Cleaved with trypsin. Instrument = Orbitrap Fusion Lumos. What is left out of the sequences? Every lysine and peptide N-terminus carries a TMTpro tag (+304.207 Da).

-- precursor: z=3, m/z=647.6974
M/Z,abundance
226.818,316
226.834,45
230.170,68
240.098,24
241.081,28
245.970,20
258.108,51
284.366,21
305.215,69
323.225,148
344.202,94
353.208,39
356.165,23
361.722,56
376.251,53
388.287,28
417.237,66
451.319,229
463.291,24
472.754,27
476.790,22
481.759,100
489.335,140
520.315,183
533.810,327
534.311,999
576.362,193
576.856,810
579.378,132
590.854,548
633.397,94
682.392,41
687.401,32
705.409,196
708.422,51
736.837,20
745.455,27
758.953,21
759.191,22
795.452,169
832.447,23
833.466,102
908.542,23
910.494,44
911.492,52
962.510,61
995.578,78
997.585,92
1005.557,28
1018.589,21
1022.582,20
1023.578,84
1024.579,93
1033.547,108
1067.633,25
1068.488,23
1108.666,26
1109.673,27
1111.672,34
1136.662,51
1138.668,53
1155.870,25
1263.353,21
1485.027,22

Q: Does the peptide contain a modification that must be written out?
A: None to report.

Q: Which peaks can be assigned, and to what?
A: y1 at 451.319 | y2 at 579.378 | y3 at 708.422 | y4 at 795.452 | y5 at 908.542 | b1 at 376.251 | b2 at 489.335 | b3 at 576.362 | b4 at 705.409 | b5 at 833.466 | b6 at 962.510 | b7 at 1033.547 | b4-H2O at 687.401 | a7 at 1005.557 | tag ion at 305.215

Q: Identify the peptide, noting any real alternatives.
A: ALSEQEAISEQK 0.99